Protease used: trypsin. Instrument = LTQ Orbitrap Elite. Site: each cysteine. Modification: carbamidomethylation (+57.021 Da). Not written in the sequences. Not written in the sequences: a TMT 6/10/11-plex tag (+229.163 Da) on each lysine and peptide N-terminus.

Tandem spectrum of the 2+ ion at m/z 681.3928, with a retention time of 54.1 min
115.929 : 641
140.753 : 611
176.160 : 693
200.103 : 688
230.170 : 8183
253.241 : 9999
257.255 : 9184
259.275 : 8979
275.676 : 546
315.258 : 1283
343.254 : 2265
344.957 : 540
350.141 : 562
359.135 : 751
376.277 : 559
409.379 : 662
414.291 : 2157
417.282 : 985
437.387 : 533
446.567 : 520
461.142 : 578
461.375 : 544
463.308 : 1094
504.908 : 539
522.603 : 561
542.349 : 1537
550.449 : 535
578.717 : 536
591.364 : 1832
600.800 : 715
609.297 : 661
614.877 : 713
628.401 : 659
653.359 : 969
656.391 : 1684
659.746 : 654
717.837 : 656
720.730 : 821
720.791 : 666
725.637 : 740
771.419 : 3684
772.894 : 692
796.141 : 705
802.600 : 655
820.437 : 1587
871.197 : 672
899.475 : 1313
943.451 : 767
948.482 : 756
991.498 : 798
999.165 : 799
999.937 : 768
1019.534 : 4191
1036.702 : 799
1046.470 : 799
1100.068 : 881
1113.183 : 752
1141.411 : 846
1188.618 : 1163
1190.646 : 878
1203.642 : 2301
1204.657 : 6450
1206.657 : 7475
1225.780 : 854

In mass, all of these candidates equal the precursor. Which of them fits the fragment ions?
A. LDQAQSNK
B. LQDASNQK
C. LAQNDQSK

The answer is C. Compare the matched b and y ions: 3 for A, 3 for B and 12 for C.

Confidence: very high, 99%
Fragment assignments:
230.17  tag ion
1019.53  y7
771.42  b5
343.25  b1
414.29  b2
591.36  y3
656.39  b4
820.44  y5
542.35  b3
899.48  b6
315.26  a1
463.31  y2
948.48  y6
628.40  a4
376.28  y1